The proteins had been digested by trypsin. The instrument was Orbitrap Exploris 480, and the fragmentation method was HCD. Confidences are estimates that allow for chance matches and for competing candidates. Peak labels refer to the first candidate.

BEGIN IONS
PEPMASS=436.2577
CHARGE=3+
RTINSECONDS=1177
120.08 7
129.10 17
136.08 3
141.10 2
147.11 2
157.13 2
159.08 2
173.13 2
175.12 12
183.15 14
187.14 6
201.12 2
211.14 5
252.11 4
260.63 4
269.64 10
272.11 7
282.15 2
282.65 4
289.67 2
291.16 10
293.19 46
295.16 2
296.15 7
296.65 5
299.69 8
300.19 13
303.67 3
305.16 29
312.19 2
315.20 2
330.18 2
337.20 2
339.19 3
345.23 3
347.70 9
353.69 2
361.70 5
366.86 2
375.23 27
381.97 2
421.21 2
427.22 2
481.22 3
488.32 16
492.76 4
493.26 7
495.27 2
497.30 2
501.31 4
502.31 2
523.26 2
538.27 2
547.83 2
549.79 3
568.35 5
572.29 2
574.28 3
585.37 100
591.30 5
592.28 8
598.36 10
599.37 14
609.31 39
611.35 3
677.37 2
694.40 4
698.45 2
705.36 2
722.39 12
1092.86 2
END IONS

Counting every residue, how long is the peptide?
12 residues.

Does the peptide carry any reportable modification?
The answer is no.

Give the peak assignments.
- 175.12: y1+ +R
- 375.23: y3+ +TV
- 488.32: y4+ +I
- 585.37: y5+ +P
- 293.19: y5++
- 698.45: y6+ +I
- 337.20: b3+ +KAH
- 538.27: b5+ +NS
- 269.64: b5++
- 609.31: b6+ +A
- 305.16: b6++
- 722.39: b7+ +I
- 361.70: b7++
- 568.35: y5-NH3+
- 260.63: b5-H2O++
- 591.30: b6-H2O+
- 592.28: b6-NH3+
- 296.15: b6-H2O++
- 705.36: b7-NH3+
- 694.40: a7+
- 159.08: int(SA)
- 173.13: int(TV-CO)
- 183.15: int(IP-CO)
- 201.12: int(TV)
- 211.14: int(IP)
- 252.11: int(HN)
- 312.19: int(PIT)

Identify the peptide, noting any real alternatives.
KAHNSAIPITVR
Probability correct: 0.99